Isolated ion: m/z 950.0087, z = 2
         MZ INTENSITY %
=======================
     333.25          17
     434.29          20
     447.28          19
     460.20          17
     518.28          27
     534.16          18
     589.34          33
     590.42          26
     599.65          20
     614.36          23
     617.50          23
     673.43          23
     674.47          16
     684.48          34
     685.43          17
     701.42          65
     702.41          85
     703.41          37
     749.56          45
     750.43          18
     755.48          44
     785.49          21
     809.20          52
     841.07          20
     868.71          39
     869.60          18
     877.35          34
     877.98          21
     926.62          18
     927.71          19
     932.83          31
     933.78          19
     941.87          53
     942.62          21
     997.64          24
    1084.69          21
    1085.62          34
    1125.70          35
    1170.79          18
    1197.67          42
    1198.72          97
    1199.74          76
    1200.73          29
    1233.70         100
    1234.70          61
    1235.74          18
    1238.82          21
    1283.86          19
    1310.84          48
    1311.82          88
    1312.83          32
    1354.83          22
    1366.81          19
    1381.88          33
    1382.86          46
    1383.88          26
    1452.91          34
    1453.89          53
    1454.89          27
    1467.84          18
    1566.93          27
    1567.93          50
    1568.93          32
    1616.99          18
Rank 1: RSSELGAPQSAIIAANWK (confidence 99%)
Mods: none | Formula: C83H135N25O26 | Theoretical neutral mass: 1898.0010 Da | Share of listed intensity explained: 39% | Protein match: Fe-assimilating protein 1 (h43, Q9LD42) | Protein's organism: Chlamydomonas reinhardtii | Measured neutral mass: 1898.003 Da | Order not shown by the fragments: R1-S3, L5-A7, P8-Q9, S10-A11, W17-K18
Matched peaks:
m/z 333.25: y2
m/z 447.28: y3
m/z 518.28: y4
m/z 589.34: y5
m/z 702.41: y6
m/z 1198.72: y11
m/z 1568.93: y15
m/z 460.20: b4
m/z 701.42: b7
m/z 926.62: b9
m/z 1084.69: b11
m/z 1197.67: b12
m/z 1310.84: b13
m/z 1381.88: b14
m/z 1452.91: b15
m/z 1566.93: b16
m/z 673.43: a7
m/z 684.48: y6-H2O or b7-NH3
m/z 941.87: p-NH3++
m/z 703.41: y6 isotope
m/z 1199.74: y11 isotope

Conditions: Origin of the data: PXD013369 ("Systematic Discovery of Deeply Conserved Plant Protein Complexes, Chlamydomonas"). Sample species: Chlamydomonas reinhardtii. The sample: run type: fraction series; strain: UTEX 2337 (cell wall-less); material: whole cells; extract: nuclear extract (CelLytic PN kit); method: size exclusion fractionation (BioSep-SEC-s4000), Orbitrap Fusion; fraction: 27. Protease for the digest: trypsin. The fragment scans are low resolution (about ±0.5 m/z).